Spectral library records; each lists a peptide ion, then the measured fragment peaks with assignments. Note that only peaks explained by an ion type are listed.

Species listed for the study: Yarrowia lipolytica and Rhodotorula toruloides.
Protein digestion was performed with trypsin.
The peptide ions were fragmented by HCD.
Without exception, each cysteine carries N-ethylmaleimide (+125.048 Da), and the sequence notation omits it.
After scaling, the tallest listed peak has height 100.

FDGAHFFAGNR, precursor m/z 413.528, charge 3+
110.070 25 imm H
120.080 100 imm F
175.118 14 y1
263.100 6 b2
266.123 11 int(GAH)
346.179 9 y3
381.150 6 int(DGAH)
417.219 19 y4
424.711 28 y7²⁺
488.740 15 y9²⁺
500.226 5 a5
528.215 6 b5
537.250 7 y10-H2O²⁺
546.254 29 y10²⁺
564.288 42 y5
711.356 48 y6
848.404 4 y7
Confidence: near certain

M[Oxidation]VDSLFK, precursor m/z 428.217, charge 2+
120.080 12 imm F
129.101 21 y1-H2O
130.085 22 y1-NH3
147.112 37 y1
183.113 3 b2-CH4SO
219.115 34 a2
247.111 6 b2
276.170 2 y2-H2O
294.181 24 y2
298.141 9 b3-CH4SO
362.137 3 b3
396.218 100 precursor-CH4SO²⁺
407.264 5 y3
494.302 20 y4
498.257 7 b5-CH4SO
591.317 5 y5-H2O
609.325 48 y5
645.324 8 b6-CH4SO
708.394 19 y6
Confidence: near certain

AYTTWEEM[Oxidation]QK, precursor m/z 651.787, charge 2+
129.101 19 y1-H2O
136.074 44 imm Y
159.090 12 imm W
207.111 100 a2
235.105 46 b2
318.140 13 b3-H2O
336.155 14 b3
419.188 18 b4-H2O
551.248 25 y4
642.784 51 precursor-H2O²⁺
680.285 53 y5
866.361 81 y6
903.411 21 y7-CH4SO
967.409 71 y7
1004.451 32 y8-CH4SO
1068.450 81 y8
Confidence: near certain